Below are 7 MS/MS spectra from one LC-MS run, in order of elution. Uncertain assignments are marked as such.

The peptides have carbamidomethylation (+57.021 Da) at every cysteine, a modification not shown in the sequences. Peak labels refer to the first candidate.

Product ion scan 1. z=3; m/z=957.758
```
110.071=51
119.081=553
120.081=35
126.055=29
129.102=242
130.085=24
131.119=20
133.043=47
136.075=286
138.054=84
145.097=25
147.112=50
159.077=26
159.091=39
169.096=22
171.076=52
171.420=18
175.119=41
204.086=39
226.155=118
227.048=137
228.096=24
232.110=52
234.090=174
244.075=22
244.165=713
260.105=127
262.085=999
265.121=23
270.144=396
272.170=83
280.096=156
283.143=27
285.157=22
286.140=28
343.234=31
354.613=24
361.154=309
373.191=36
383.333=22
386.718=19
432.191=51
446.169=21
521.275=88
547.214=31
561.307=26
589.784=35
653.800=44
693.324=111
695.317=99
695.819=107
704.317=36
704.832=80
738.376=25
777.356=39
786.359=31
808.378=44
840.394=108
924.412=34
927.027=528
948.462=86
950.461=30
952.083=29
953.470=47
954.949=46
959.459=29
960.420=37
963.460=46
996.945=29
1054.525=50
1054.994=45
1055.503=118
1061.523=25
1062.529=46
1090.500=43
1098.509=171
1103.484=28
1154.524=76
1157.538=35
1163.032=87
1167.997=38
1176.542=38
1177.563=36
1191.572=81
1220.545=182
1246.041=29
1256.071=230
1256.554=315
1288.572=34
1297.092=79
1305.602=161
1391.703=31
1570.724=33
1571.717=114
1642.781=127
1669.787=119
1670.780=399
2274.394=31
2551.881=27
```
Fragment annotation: 280.096 [y2 +CT]; 521.275 [y4 +KL]; 693.324 [y6 +GD]; 840.394 [y7 +F]; 953.470 [y8 +L]; 1054.525 [y9 +T]; 1191.572 [y10 +H]; 1391.703 [y12 +SL]; 954.949 [y16++]; 1054.994 [y18++ +AE]; 1098.509 [y19++ +S]; 1163.032 [y20++ +E]; 1220.545 [y21++ +D]; 1256.071 [y22++ +A]; 1305.602 [y23++ +V]; 262.085 [b2 +TC]; 361.154 [b3 +V]; 432.191 [b4 +A]; 547.214 [b5 +D]; 1154.524 [y20-NH3++]; 1297.092 [y23-NH3++]; 244.075 [b2-H2O]; 234.090 [a2]; 952.083 [precursor-NH3+++]; 286.140 [internal VAD]; 446.169 [internal CVAD]; 110.071 [imm H]; 120.081 [imm F]; 133.043 [imm C(cam)]
What it could be:
1. TCVADESAENCDKSLHTLFGDKLCT | very high
Theoretical neutral mass: 2870.2521 Da
Share of listed intensity explained: 36%
Observed mass: 2870.252 Da
Residues the ladder does not order: T1-C2, A8-E9, N10-K13, S14-L15, G20-D21, K22-L23, C24-T25

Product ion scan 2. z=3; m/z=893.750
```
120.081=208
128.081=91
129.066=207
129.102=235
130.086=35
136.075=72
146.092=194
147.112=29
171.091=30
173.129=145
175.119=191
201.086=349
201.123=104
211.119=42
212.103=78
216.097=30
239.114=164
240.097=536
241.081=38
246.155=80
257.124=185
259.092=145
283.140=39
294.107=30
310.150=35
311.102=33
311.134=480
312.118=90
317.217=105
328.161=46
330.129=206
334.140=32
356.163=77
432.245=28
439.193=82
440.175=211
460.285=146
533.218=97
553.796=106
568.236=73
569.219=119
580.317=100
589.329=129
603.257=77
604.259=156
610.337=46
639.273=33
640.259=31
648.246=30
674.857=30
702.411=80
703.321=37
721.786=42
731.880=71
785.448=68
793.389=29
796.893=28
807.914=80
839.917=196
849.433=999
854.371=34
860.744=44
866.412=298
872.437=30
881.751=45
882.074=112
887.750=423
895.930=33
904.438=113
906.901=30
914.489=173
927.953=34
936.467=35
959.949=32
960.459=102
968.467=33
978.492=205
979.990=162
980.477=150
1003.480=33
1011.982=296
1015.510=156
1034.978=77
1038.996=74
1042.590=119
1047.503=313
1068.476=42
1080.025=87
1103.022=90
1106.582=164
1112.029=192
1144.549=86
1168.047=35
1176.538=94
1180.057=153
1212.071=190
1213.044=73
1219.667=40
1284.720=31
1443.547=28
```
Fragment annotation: 175.119 [y1 +R]; 246.155 [y2 +A]; 460.285 [y4 +TL]; 589.329 [y5 +E]; 702.411 [y6 +I]; 978.492 [y8 +EM[Oxidation]]; 1106.582 [y9 +K]; 553.796 [y9++]; 1219.667 [y10 +L]; 610.337 [y10++]; 674.857 [y11++ +E]; 731.880 [y12++ +N]; 839.917 [y14++ +SE]; 904.438 [y15++ +E]; 968.467 [y16++ +Q]; 1011.982 [y17++ +S]; 1047.503 [y18++ +A]; 1112.029 [y19++ +E]; 1176.538 [y20++ +E]; 1212.071 [y21++ +A]; 257.124 [b2 +QQ]; 328.161 [b3 +A]; 785.448 [y7-CH4SO]; 914.489 [y8-CH4SO]; 1042.590 [y9-CH4SO]; 1284.720 [y11-CH4SO]; 807.914 [y14-CH4SO++]; 872.437 [y15-CH4SO++]; 895.930 [y15-NH3++]; 936.467 [y16-CH4SO++]; 959.949 [y16-NH3++]; 979.990 [y17-CH4SO++]; 1038.996 [y18-NH3++]; 1080.025 [y19-CH4SO++]; 1103.022 [y19-H2O++]; 1144.549 [y20-CH4SO++]; 1180.057 [y21-CH4SO++]; 239.114 [b2-H2O]; 240.097 [b2-NH3]; 310.150 [b3-H2O]; 311.134 [b3-NH3]; 439.193 [b4-H2O]; 440.175 [b4-NH3]; 568.236 [b5-H2O]; 569.219 [b5-NH3]; 639.273 [b6-H2O]; 640.259 [b6-NH3]; 1443.547 [b13-NH3]; 906.901 [b16-H2O++]; 887.750 [precursor-H2O+++]; 201.086 [internal AE]; 216.097 [internal SQ]; 241.081 [internal EE-H2O]; 259.092 [internal EE]; 312.118 [internal AEE-H2O]; 330.129 [internal AEE]
What it could be:
1. QQAEEASQESENELKEM[Oxidation]IETLAR | very high
Theoretical neutral mass: 2678.2341 Da
Share of listed intensity explained: 61%
Observed mass: 2678.228 Da
Residues the ladder does not order: S10-E11, E16-M17, T20-L21

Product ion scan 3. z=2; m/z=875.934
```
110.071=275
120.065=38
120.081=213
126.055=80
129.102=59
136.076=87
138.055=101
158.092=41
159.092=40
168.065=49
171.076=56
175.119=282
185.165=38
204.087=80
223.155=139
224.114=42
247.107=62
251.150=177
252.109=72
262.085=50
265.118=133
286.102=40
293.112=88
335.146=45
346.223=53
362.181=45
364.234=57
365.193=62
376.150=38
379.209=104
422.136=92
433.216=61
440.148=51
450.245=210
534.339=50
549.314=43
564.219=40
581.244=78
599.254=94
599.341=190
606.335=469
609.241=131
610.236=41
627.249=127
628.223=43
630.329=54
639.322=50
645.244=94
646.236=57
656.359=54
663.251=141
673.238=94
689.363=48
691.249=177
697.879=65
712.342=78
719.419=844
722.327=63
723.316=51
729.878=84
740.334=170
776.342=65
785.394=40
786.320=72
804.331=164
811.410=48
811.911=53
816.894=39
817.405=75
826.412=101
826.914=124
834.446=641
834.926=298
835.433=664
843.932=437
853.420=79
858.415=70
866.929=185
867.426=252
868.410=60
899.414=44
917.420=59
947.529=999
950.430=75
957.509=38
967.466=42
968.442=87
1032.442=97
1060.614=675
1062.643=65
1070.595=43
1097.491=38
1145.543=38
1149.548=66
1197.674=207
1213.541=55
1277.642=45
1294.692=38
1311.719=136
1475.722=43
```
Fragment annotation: 175.119 [y1 +R]; 379.209 [y3 +GF]; 450.245 [y4 +A]; 549.314 [y5 +V]; 606.335 [y6 +G]; 719.419 [y7 +I]; 834.446 [y8 +D]; 947.529 [y9 +I]; 1060.614 [y10 +L]; 1197.674 [y11 +H]; 599.341 [y11++]; 1311.719 [y12 +N]; 656.359 [y12++]; 729.878 [y13++ +M[Oxidation]]; 811.410 [y14++ +Y]; 293.112 [b2 +EY]; 440.148 [b3 +M[Oxidation]]; 691.249 [b5 +NH]; 804.331 [b6 +L]; 917.420 [b7 +I]; 1032.442 [b8 +D]; 158.092 [y1-NH3]; 362.181 [y3-NH3]; 433.216 [y4-NH3]; 1294.692 [y12-NH3]; 697.879 [y13-CH4SO++]; 376.150 [b3-CH4SO]; 422.136 [b3-H2O]; 627.249 [b5-CH4SO]; 673.238 [b5-H2O]; 740.334 [b6-CH4SO]; 786.320 [b6-H2O]; 853.420 [b7-CH4SO]; 899.414 [b7-H2O]; 968.442 [b8-CH4SO]; 265.118 [a2]; 663.251 [a5]; 776.342 [a6]; 843.932 [precursor-CH4SO++]; 866.929 [precursor-H2O++]; 867.426 [precursor-NH3++]; 223.155 [internal HL-CO]; 224.114 [internal NH-CO]; 251.150 [internal HL]; 252.109 [internal NH]; 262.085 [internal M[Oxidation]N]; 364.234 [internal HLI]; 365.193 [internal NHL]; 110.071 [imm H]; 120.081 [imm F]; 136.076 [imm Y]; 811.911 [y14++ 13C]
What it could be:
1. EYM[Oxidation]NHLIDIGVAGFR | very high
Theoretical neutral mass: 1749.8508 Da
Share of listed intensity explained: 71%
Observed mass: 1749.853 Da
Residues the ladder does not order: G13-F14

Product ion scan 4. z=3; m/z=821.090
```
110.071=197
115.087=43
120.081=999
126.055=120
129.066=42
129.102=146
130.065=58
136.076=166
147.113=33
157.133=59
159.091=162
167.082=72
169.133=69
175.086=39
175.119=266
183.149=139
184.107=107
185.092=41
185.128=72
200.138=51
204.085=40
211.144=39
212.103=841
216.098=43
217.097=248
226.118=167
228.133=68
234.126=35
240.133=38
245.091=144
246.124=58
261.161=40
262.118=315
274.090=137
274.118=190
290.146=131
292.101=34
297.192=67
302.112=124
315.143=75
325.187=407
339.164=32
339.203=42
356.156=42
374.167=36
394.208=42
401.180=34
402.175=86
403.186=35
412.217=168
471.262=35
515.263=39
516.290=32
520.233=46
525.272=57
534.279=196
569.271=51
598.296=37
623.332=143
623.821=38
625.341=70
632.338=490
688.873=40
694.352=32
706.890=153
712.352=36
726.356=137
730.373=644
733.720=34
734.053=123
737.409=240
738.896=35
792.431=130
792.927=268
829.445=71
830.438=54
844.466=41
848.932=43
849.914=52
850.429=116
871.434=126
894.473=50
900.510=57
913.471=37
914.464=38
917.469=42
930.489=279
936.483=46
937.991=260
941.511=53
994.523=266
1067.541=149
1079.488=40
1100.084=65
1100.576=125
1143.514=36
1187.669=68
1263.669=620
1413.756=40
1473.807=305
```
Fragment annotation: 175.119 [y1 +R]; 290.146 [y2 +D]; 520.233 [y4 +TE]; 730.373 [y6 +PI]; 829.445 [y7 +V]; 930.489 [y8 +T]; 1067.541 [y9 +H]; 534.279 [y9++]; 1263.669 [y11 +PV]; 632.338 [y11++]; 688.873 [y12++ +I]; 1473.807 [y13 +P]; 737.409 [y13++]; 894.473 [y15++ +WQ]; 937.991 [y16++ +S]; 994.523 [y17++ +I]; 1100.576 [y19++ +PN[Deamidated]]; 734.053 [y19+++]; 262.118 [b2 +FN]; 401.180 [y3-H2O]; 913.471 [y8-NH3]; 525.272 [y9-H2O++]; 623.332 [y11-H2O++]; 623.821 [y11-NH3++]; 792.431 [y14-H2O++]; 792.927 [y14-NH3++]; 245.091 [b2-NH3]; 569.271 [b5-H2O]; 234.126 [a2]; 183.149 [internal PI-CO]; 184.107 [internal NP-CO]; 211.144 [internal PI]; 212.103 [internal NP]; 226.118 [internal QP]; 246.124 [internal SW-CO]; 274.118 [internal SW]; 315.143 [internal WQ]; 339.203 [internal QPI]; 402.175 [internal SWQ]; 515.263 [internal ISWQ]; 110.071 [imm H]; 120.081 [imm F]; 159.091 [imm W]
What it could be:
1. FNPN[Deamidated]ISWQPIPVHTVPITEDR | high
Theoretical neutral mass: 2460.2438 Da
Share of listed intensity explained: 68%
Observed mass: 2460.248 Da
Residues the ladder does not order: F1-N2, P3-N4, W7-Q8, P11-V12, P16-I17, T18-E19

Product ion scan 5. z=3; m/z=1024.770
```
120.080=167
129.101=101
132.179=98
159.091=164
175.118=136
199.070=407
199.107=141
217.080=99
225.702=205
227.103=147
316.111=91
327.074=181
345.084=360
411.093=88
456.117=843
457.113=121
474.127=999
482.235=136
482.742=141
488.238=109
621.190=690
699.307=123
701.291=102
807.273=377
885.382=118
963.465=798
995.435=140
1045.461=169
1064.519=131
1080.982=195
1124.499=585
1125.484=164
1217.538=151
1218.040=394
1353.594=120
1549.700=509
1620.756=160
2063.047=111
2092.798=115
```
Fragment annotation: 175.118 [y1 +R]; 963.465 [y8]; 482.235 [y8++]; 1064.519 [y9 +T]; 1549.700 [y14]; 1045.461 [y20++]; 1080.982 [y21++ +A]; 1124.499 [y22++ +S]; 1217.538 [y23++ +W]; 345.084 [b3-NH3]; 474.127 [b4-NH3]; 621.190 [b5-NH3]; 807.273 [b6-NH3]; 199.070 [internal SE-H2O]; 199.107 [internal TP]; 217.080 [internal SE]; 227.103 [internal PE]; 120.080 [imm F]; 159.091 [imm W]; 1218.040 [y23++ 13C]
What it could be:
1. CNSEFWSATSGSHAPASDDTPEFCAALR picked at isotope +1 | moderate
2. CN[Deamidated]SEFWSATSGSHAPASDDTPEFCAALR | very low
Observed mass: 3071.288 Da (M+1 peak)

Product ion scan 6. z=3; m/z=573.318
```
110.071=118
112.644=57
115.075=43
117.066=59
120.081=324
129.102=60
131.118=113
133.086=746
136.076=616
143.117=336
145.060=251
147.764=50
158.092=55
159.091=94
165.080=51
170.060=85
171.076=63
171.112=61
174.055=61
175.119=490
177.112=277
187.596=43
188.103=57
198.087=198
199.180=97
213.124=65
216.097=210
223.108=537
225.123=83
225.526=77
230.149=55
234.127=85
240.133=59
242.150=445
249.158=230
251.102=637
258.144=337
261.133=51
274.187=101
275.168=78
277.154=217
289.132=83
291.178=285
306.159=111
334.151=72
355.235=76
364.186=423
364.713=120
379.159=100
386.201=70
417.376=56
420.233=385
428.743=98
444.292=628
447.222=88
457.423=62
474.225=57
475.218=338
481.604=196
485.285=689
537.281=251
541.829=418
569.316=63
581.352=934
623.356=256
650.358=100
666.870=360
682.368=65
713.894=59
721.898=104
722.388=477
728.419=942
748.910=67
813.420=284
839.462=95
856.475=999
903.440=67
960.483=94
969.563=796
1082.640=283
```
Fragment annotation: 175.119 [y1 +R]; 274.187 [y2 +V]; 444.292 [y4 +GL]; 581.352 [y5 +H]; 291.178 [y5++]; 728.419 [y6 +F]; 364.713 [y6++]; 856.475 [y7 +Q]; 428.743 [y7++]; 969.563 [y8 +L]; 485.285 [y8++]; 1082.640 [y9 +L]; 541.829 [y9++]; 623.356 [y10++ +Y]; 666.870 [y11++ +S]; 145.060 [b2 +SG]; 258.144 [b3 +L]; 386.201 [b4 +Q]; 158.092 [y1-NH3]; 839.462 [y7-NH3]; 420.233 [y7-NH3++]; 721.898 [y12-H2O++]; 722.388 [y12-NH3++]; 240.133 [b3-H2O]; 117.066 [a2]; 230.149 [a3]; 143.117 [internal GL-CO]; 171.112 [internal GL]; 188.103 [internal QS-CO]; 198.087 [internal QS-H2O]; 216.097 [internal QS]; 223.108 [internal SY-CO]; 242.150 [internal LQ]; 249.158 [internal YL-CO]; 251.102 [internal SY]; 277.154 [internal YL]; 355.235 [internal LLQ]; 364.186 [internal SYL]; 379.159 [internal QSY]; 110.071 [imm H]; 120.081 [imm F]; 136.076 [imm Y]
What it could be:
1. SGLQSYLLQFHGLVR | very high
Theoretical neutral mass: 1716.9311 Da
Share of listed intensity explained: 76%
Observed mass: 1716.932 Da
Residues the ladder does not order: S1-G2, G12-L13

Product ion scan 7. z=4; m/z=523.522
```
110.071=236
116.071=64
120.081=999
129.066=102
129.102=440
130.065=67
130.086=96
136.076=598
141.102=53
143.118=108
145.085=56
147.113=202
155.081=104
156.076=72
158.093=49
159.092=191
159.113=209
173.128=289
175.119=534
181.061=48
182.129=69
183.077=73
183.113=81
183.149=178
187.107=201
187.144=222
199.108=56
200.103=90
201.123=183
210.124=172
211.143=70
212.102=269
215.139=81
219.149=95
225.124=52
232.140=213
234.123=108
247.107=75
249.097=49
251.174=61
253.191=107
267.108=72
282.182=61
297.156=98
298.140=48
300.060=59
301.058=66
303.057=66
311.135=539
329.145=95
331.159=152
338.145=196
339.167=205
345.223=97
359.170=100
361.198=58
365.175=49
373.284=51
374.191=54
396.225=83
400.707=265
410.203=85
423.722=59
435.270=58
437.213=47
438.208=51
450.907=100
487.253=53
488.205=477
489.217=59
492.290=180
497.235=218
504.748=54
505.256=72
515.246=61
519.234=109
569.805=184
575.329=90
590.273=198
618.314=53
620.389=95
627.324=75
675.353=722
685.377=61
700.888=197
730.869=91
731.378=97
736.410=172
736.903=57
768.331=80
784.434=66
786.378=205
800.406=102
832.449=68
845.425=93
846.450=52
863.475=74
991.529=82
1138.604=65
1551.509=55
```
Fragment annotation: 175.119 [y1 +R]; 232.140 [y2 +G]; 345.223 [y3 +L]; 492.290 [y4 +F]; 620.389 [y5 +K]; 863.475 [y7 +QD]; 991.529 [y8 +Q]; 1138.604 [y9 +F]; 569.805 [y9++]; 675.353 [y11++ +PN]; 329.145 [b3 +EAQ]; 515.246 [b5 +VS]; 158.093 [y1-NH3]; 846.450 [y7-NH3]; 423.722 [y7-NH3++]; 618.314 [y10-NH3++]; 730.869 [y12-NH3++]; 183.077 [b2-H2O]; 311.135 [b3-H2O]; 410.203 [b4-H2O]; 497.235 [b5-H2O]; 487.253 [a5]; 359.170 [internal PNF]; 120.081 [imm F]
What it could be:
1. EAQVSVQPNFQQDKFLGR | very high
Theoretical neutral mass: 2090.0545 Da
Share of listed intensity explained: 34%
Observed mass: 2090.059 Da
Residues the ladder does not order: E1-Q3, V4-S5, V6-Q7, P8-N9, Q12-D13

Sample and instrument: The material is from Homo sapiens. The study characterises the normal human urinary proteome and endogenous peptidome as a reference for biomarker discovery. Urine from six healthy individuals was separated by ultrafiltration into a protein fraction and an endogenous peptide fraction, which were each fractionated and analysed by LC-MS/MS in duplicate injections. Sample conditions: material: urine; clinical group: healthy; extract: protein fraction (ultrafiltration retentate, digested); fraction: fraction 6; method: LC-MS/MS, Q Exactive. Precursors were fragmented using HCD.